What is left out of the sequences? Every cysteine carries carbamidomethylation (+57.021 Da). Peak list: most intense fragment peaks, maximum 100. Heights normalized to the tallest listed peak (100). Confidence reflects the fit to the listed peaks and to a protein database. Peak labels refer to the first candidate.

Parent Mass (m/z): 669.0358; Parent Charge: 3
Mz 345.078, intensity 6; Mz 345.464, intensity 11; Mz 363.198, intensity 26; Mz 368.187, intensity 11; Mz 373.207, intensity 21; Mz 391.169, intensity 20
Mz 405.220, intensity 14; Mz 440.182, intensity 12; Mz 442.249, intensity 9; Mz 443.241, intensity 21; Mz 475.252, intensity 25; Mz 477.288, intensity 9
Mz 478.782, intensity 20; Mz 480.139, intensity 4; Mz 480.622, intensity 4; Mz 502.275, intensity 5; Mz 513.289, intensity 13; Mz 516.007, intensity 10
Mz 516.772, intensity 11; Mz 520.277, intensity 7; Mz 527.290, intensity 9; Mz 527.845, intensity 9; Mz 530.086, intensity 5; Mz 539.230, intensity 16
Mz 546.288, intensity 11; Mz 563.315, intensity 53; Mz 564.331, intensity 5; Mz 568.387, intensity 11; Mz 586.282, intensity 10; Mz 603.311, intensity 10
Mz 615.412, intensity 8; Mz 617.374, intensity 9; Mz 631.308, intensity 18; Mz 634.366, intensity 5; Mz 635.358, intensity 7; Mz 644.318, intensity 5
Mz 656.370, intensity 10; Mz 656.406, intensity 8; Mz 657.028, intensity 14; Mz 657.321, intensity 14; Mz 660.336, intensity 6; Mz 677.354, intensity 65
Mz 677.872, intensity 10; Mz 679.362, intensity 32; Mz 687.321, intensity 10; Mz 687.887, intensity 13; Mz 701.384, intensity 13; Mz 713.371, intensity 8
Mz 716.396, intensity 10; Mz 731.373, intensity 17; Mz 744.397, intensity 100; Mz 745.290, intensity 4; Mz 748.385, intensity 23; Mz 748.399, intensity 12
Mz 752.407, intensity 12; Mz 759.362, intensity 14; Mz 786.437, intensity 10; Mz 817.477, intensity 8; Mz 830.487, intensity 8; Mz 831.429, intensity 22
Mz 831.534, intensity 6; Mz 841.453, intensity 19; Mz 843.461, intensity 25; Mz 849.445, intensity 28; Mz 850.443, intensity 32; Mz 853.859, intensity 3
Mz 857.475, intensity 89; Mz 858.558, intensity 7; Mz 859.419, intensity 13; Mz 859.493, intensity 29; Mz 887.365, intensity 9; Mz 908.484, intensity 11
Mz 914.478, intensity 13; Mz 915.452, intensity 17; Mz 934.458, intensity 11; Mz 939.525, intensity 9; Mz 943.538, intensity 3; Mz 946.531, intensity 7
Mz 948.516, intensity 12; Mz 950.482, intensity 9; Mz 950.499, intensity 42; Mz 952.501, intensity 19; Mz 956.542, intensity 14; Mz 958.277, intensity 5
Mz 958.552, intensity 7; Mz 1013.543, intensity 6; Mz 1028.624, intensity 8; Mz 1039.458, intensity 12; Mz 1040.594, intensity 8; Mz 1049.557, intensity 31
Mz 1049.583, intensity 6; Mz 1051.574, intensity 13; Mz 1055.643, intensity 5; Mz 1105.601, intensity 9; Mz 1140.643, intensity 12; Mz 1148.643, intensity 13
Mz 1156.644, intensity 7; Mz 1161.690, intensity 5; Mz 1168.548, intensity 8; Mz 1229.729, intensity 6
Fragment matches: {"363.20": "y3+", "373.21": "int VTTA", "516.77": "y10-NH3++", "546.29": "y5-NH3+", "563.32": "y5+", "631.31": "int PEYLQ", "660.34": "y6-NH3+", "677.35": "y6+", "716.40": "a6+", "731.37": "y7-NH3+", "744.40": "b6+", "748.40": "y7+", "831.43": "y8-H2O+", "849.45": "y8+", "857.48": "b7+", "939.53": "b8-NH3+", "950.48": "y9+", "956.54": "b8+", "1049.56": "y10+", "1148.64": "y11+", "1156.64": "b10+"}
Rank 1: IPEYLQIVVTTANSLSTR - high
Elemental formula: C89H149N23O29; Precursor mass error: -1.8 ppm; Explained intensity: 39%; Backbone bonds with an ion: 9 of 17; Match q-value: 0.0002; Precursor neutral mass: 2004.086 Da

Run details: The biological source of the sample is Adineta vaga. Recorded for this sample: material: whole animal soluble protein extract. The enzyme used for digestion was trypsin. Instrument of acquisition: timsTOF Pro.